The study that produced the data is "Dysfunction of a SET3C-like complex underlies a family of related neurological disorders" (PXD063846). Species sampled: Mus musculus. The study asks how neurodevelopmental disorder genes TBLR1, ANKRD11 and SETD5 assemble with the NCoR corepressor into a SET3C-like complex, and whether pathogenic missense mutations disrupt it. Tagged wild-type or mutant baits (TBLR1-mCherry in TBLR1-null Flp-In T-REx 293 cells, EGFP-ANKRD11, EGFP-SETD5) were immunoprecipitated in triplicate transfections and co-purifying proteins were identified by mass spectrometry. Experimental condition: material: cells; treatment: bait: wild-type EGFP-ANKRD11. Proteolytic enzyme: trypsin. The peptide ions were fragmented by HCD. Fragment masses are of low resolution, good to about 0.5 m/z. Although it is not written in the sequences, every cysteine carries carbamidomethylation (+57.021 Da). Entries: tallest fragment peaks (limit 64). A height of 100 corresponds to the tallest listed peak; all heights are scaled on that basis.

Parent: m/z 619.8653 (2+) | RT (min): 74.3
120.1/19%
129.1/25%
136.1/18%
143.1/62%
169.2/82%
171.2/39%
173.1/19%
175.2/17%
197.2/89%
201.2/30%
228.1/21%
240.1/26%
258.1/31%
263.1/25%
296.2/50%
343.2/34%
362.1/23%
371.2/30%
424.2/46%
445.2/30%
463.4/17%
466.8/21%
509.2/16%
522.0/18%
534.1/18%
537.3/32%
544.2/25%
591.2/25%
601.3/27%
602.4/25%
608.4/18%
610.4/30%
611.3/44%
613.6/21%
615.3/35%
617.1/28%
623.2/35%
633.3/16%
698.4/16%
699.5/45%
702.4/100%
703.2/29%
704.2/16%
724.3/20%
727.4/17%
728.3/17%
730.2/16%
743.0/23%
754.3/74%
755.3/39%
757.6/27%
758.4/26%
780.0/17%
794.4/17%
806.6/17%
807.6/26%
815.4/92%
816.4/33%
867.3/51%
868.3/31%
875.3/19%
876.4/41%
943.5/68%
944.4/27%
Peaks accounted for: 175.2 is y1 +R; 445.2 is y4 +QAA; 544.2 is y5 +V; 615.3 is y6 +A; 702.4 is y7 +S; 815.4 is y8 +L; 943.5 is y9 +Q; 522.0 is y10++ +V; 197.2 is b2 +PV; 296.2 is b3 +V; 424.2 is b4 +Q; 537.3 is b5 +L; 794.4 is b8 +SAV; 228.1 is y2-H2O; 169.2 is a2; 509.2 is a5; 703.2 is y7 iso1; 816.4 is y8 iso1; 944.4 is y9 iso1
Candidate: PVVQLSAVQAAR
Match confidence: 99%
PTMs: none; Calculated mass: 1237.7143 Da; Precursor mass error: +1.4 ppm; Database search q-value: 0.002; Protein's organism: Mus musculus; Specificity: one end was not made by the enzyme; Residues whose order the peaks leave open: P1-V2, Q9-A11